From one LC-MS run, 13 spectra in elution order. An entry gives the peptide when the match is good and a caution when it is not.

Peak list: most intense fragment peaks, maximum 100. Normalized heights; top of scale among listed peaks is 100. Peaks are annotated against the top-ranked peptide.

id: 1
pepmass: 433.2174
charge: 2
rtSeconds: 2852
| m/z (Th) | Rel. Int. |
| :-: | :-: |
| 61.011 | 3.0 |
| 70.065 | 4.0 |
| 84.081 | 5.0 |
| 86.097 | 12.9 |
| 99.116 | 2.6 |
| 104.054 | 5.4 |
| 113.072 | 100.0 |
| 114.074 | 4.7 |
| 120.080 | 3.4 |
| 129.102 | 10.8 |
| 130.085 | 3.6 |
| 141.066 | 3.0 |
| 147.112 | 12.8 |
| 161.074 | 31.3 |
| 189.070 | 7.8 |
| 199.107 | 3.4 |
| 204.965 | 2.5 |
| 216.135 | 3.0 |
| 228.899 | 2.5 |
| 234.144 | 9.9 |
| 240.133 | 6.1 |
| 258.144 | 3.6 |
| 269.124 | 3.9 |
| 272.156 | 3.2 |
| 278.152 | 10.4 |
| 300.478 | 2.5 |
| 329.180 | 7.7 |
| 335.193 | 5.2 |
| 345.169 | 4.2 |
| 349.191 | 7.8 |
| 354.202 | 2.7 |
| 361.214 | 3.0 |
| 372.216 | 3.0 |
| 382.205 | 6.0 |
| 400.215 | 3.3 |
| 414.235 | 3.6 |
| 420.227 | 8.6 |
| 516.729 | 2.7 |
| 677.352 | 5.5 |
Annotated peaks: {"y1": 147.112, "y2": 278.152, "y3": 349.191, "y4": 420.227, "y7": 677.352, "b2": 189.070, "y1-H2O": 129.102, "y1-NH3": 130.085, "a2": 161.074, "GSI-H2O internal": 240.133, "GSI internal": 258.144, "GSIA internal": 329.180, "immonium K-NH3": 84.081, "immonium L/I": 86.097, "immonium M": 104.054}
Rank 1: GMGSIAAMK (99%)
Molecular formula: C35H64N10O11S2
Monoisotopic mass: 864.4197 Da
Mass error: +0.6 ppm
Share of listed intensity explained: 43%
Taxon: Streptococcus pneumoniae
Residues whose order the peaks leave open: G1-M2, G3-I5

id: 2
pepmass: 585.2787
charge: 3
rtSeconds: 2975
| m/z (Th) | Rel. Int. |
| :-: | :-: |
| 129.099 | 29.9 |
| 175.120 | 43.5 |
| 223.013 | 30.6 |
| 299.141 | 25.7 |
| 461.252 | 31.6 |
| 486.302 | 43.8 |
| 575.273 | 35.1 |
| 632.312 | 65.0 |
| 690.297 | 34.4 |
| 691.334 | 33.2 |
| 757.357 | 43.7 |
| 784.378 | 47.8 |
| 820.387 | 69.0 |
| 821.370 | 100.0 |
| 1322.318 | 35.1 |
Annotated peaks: {"y1": 175.120, "y4": 461.252, "y6": 632.312, "y8": 820.387, "b7-CH4SO": 757.357}
Rank 1: KGEMLDM[+15.9949]ISTGNGQTR (60%); alternatively KGEM[+15.9949]LDMISTGNGQTR (30%)
Taxon: Streptococcus pneumoniae

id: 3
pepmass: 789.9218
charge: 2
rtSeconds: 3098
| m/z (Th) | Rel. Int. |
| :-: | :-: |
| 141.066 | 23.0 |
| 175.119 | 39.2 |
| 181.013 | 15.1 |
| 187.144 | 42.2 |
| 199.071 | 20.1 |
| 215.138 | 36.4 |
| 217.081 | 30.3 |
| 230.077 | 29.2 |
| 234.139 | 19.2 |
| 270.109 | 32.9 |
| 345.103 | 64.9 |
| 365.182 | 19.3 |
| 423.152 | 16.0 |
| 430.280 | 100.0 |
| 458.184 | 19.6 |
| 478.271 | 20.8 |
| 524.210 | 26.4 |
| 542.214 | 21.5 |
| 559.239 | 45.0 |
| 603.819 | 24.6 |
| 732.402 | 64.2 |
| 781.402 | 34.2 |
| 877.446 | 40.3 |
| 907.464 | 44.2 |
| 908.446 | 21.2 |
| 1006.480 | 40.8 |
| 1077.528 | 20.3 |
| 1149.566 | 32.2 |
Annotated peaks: {"y1": 175.119, "y4": 430.280, "y9": 907.464, "y14^2": 732.402, "b2": 217.081, "b11": 1149.566, "b2-H2O": 199.071, "parent-NH3^2": 781.402}
Rank 1: DTSLRVPHGADGVVR (90%)
Molecular formula: C66H111N23O22
Monoisotopic mass: 1577.8274 Da
Mass error: +1.0 ppm
Share of listed intensity explained: 39%
Taxon: Streptococcus pneumoniae
Residues whose order the peaks leave open: S3-V6, P7-D11, G12-V14
Likely also present: ASETDAEAQAELMSK, charge 2, m/z 790.86; its peaks: y3 365.182, y4 478.271, y8 877.446, y9 1006.480, y10 1077.528

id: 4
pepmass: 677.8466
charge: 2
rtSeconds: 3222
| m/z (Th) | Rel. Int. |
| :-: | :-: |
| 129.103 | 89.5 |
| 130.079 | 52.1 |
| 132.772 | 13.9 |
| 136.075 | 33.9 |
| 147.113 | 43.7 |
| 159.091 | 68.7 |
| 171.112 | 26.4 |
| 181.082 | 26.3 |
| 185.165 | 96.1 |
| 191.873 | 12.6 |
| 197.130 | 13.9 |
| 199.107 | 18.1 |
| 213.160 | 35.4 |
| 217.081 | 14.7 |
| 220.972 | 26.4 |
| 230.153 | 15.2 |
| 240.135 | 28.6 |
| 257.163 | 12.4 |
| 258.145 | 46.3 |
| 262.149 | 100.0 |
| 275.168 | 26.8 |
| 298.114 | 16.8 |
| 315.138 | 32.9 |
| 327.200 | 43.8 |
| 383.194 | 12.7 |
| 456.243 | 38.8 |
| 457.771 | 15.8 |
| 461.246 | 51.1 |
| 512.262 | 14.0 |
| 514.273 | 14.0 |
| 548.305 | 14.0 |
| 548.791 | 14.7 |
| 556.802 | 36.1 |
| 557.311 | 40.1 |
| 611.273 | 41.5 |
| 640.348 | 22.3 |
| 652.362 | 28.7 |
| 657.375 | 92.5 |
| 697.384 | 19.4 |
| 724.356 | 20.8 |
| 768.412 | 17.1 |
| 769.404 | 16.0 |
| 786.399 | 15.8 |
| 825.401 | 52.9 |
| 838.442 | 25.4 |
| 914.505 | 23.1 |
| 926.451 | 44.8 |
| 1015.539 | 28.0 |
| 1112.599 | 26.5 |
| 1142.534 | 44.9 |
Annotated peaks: {"y2": 262.149, "y5": 611.273, "y6": 724.356, "y7": 825.401, "y8": 926.451, "y10": 1142.534, "b2": 213.160, "b5-H2O": 512.262, "a2": 185.165, "immonium Y": 136.075}
Rank 1: VLSETTIYADSR (99%)
Molecular formula: C58H95N15O22
Monoisotopic mass: 1353.6776 Da
Mass error: +0.8 ppm
Share of listed intensity explained: 29%
Taxon: Streptococcus pneumoniae
Residues whose order the peaks leave open: V1-L2, S3-E4, Y8-D10, S11-R12

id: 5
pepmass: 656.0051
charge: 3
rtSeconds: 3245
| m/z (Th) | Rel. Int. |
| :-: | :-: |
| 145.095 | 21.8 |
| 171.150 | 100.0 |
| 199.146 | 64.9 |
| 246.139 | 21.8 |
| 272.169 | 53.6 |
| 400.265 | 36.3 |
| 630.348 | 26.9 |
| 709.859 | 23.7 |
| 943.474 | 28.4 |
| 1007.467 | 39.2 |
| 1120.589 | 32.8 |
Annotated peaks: {"y2": 272.169, "y3": 400.265, "y5": 630.348, "y8": 1007.467, "y9": 1120.589, "b2": 199.146, "y8-CH4SO": 943.474, "a2": 171.150}
Rank 1: VVITATNM[+15.9949]LETM[+15.9949]TEKPR (90%)
Molecular formula: C82H144N22O29S2
Monoisotopic mass: 1964.9911 Da
Mass error: +1.2 ppm
Share of listed intensity explained: 85%
Taxon: Streptococcus pneumoniae
Residues whose order the peaks leave open: I3-M8, E10-M12, T13-E14, P16-R17

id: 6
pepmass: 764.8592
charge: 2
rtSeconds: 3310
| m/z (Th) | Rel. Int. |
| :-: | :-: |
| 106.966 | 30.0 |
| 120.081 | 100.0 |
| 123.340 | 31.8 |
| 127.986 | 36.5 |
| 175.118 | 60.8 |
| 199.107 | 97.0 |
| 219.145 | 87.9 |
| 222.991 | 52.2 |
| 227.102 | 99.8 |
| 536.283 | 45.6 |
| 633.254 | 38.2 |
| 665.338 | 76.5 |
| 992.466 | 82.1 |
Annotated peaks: {"y1": 175.118, "y4": 536.283, "y5": 665.338, "a2": 219.145, "PE-CO internal": 199.107, "PE internal": 227.102, "immonium F": 120.081}
Rank 1: FVPENNYETM[+15.9949]IR (90%)
Molecular formula: C67H101N17O22S
Monoisotopic mass: 1527.7028 Da
Mass error: +0.7 ppm
Share of listed intensity explained: 68%
Taxon: Streptococcus pneumoniae
Residues whose order the peaks leave open: F1-Y7, T9-I11

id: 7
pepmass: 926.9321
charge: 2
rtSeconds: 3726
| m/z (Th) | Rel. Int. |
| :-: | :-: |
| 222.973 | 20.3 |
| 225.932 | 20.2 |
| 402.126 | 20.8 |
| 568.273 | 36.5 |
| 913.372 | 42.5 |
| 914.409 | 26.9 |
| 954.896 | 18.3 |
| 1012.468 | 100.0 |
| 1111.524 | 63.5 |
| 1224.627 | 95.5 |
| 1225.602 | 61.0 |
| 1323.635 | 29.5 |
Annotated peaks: {"y4": 568.273, "y7": 913.372, "y8": 1012.468, "y9": 1111.524, "y10": 1224.627, "b4": 402.126}
Rank 1: NDGDQVLVVTEDETYR (90%)
Molecular formula: C77H121N21O32
Monoisotopic mass: 1851.8487 Da
Mass error: +0.5 ppm
Share of listed intensity explained: 67%
Taxon: Streptococcus pneumoniae
Residues whose order the peaks leave open: N1-D4, Q5-V6, T10-D12, E13-R16

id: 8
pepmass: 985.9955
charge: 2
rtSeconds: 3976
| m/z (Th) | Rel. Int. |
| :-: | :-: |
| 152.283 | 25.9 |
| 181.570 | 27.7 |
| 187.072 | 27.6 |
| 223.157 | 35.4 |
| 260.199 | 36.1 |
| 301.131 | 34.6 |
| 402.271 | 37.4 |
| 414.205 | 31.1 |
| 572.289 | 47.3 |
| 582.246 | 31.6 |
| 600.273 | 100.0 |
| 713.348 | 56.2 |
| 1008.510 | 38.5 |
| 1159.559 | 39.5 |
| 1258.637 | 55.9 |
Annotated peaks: {"y2": 260.199, "y4": 402.271, "y11": 1159.559, "y12": 1258.637, "b2": 187.072, "b5": 600.273, "b6": 713.348, "b9-NH3": 1008.510, "YH internal": 301.131}
Rank 1: EGLYHIVNVEANDDAALK (90%)
Molecular formula: C86H135N23O30
Monoisotopic mass: 1969.9745 Da
Mass error: +1.0 ppm
Share of listed intensity explained: 68%
Taxon: Streptococcus pneumoniae
Residues whose order the peaks leave open: E1-G2, L3-H5, N8-D14, L17-K18

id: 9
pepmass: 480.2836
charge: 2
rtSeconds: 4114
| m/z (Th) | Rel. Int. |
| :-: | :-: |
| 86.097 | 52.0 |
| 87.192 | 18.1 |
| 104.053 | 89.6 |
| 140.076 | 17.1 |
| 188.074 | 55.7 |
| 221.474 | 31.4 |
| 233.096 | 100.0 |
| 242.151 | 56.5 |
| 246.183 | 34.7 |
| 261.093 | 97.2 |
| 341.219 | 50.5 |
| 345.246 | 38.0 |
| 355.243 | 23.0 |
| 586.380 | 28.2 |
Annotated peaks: {"y2": 246.183, "y3": 345.246, "b2": 261.093, "a2": 233.096, "IAG internal": 242.151, "AGIV internal": 341.219, "immonium L/I": 86.097, "immonium M": 104.053}
Rank 1: MEIAGIVVK (90%)
Molecular formula: C43H78N10O12S
Monoisotopic mass: 958.5521 Da
Mass error: +0.5 ppm
Share of listed intensity explained: 75%
Taxon: Streptococcus pneumoniae
Residues whose order the peaks leave open: M1-E2, I3-I6, V8-K9

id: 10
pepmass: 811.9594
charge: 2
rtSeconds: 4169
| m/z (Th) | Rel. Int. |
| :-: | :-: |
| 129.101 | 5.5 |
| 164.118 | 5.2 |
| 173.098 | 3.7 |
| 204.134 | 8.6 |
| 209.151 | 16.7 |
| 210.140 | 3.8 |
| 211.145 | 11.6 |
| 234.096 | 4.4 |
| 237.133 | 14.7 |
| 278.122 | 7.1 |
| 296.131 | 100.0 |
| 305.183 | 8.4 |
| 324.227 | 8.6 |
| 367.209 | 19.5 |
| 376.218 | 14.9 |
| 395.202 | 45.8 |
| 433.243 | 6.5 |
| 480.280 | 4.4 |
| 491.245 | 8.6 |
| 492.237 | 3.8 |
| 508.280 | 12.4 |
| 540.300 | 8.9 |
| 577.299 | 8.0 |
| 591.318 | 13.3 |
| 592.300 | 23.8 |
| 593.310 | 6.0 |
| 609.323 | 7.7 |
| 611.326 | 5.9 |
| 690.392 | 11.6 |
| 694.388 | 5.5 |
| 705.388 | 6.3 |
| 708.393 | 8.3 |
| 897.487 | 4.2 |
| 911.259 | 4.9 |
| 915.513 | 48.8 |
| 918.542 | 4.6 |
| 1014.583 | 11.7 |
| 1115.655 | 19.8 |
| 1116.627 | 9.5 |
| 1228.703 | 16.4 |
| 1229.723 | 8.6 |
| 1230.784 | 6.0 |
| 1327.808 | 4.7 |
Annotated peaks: {"y2": 204.134, "y3": 305.183, "y4": 376.218, "y5": 491.245, "y6": 592.300, "y7": 705.388, "y9": 915.513, "y10": 1014.583, "y12": 1228.703, "y13": 1327.808, "b3": 296.131, "b4": 395.202, "b5": 508.280, "b7": 708.393, "b9": 918.542, "y1-H2O": 129.101, "y9-H2O": 897.487, "b3-H2O": 278.122, "b6-H2O": 591.318, "b7-H2O": 690.392, "a4": 367.209, "PL internal": 211.145, "HV internal": 237.133, "PLI internal": 324.227, "PLITD internal": 540.300}
Rank 1: TGHVITVPLITDATGK (99%)
Molecular formula: C72H123N19O23
Monoisotopic mass: 1621.9039 Da
Mass error: +0.2 ppm
Share of listed intensity explained: 77%
Taxon: Streptococcus pneumoniae
Residues whose order the peaks leave open: T1-H3, P8-L9, G15-K16

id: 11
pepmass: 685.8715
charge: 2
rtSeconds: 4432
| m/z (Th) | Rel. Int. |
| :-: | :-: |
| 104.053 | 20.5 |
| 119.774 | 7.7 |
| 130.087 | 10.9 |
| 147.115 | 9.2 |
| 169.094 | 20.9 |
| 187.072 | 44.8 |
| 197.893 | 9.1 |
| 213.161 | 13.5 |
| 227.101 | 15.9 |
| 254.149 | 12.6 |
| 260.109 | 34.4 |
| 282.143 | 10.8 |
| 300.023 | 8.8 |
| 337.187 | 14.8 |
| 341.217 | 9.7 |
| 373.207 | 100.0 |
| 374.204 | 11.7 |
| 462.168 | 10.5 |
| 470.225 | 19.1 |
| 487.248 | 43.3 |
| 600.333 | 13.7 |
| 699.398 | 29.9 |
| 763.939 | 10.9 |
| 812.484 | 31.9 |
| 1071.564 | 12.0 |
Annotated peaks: {"y1": 147.115, "y3": 373.207, "y4": 487.248, "y5": 600.333, "y6": 699.398, "y7": 812.484, "b2": 187.072, "y1-NH3": 130.087, "y4-NH3": 470.225, "b3-H2O": 282.143, "LV internal": 213.161, "PE internal": 227.101, "QLV internal": 341.217, "immonium M": 104.053}
Rank 1: EGIMQLVINPEK (99%)
Molecular formula: C60H103N15O19S
Monoisotopic mass: 1369.7275 Da
Mass error: +0.7 ppm
Share of listed intensity explained: 71%
Taxon: Streptococcus pneumoniae
Residues whose order the peaks leave open: E1-G2, I3-Q5, P10-E11

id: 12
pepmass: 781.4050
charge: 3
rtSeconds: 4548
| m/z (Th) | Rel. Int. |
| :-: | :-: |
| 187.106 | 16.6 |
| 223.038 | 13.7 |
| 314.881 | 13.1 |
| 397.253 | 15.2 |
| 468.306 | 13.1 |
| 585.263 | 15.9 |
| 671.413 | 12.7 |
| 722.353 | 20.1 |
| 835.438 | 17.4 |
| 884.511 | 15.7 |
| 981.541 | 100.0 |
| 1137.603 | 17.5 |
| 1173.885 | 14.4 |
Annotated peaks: {"y3": 397.253, "y9": 981.541, "b2": 187.106}
Rank 1: SVFSGIADVNNTGVPSSLEAHLK (60%)

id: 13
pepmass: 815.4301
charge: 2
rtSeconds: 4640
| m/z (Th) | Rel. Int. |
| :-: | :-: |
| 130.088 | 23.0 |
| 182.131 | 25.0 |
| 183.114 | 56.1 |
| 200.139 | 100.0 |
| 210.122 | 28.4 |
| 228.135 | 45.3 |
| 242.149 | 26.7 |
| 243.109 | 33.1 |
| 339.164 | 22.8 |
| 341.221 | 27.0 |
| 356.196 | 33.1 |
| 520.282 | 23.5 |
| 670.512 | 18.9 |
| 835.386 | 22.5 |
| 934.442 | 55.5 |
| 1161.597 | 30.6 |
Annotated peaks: {"y4": 520.282, "y7": 835.386, "y8": 934.442, "y10": 1161.597, "b2": 228.135, "b3": 341.221, "y1-NH3": 130.088, "b2-H2O": 210.122, "a2": 200.139, "LQ internal": 242.149, "QN internal": 243.109, "LQN internal": 356.196}
Rank 1: QVLQNIVDAEEMIK (90%)
Molecular formula: C70H120N18O24S
Monoisotopic mass: 1628.8444 Da
Mass error: +0.8 ppm
Share of listed intensity explained: 79%
Taxon: Streptococcus pneumoniae
Residues whose order the peaks leave open: Q1-V2, N5-I6, D8-E10, E11-K14

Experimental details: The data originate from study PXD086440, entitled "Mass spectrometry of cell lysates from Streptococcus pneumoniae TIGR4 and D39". The study covers Streptococcus pneumoniae TIGR4 and Streptococcus pneumoniae D39. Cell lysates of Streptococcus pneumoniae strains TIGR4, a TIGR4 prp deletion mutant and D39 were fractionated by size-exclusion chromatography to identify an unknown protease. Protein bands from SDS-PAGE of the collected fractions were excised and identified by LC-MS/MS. The sample: strain: D39; genotype: wild type; material: cell lysate; extract: size-exclusion fractions 4-5, >10 kDa, SDS-PAGE band. The digest was prepared with trypsin. The mass spectrometer was Q Exactive HF.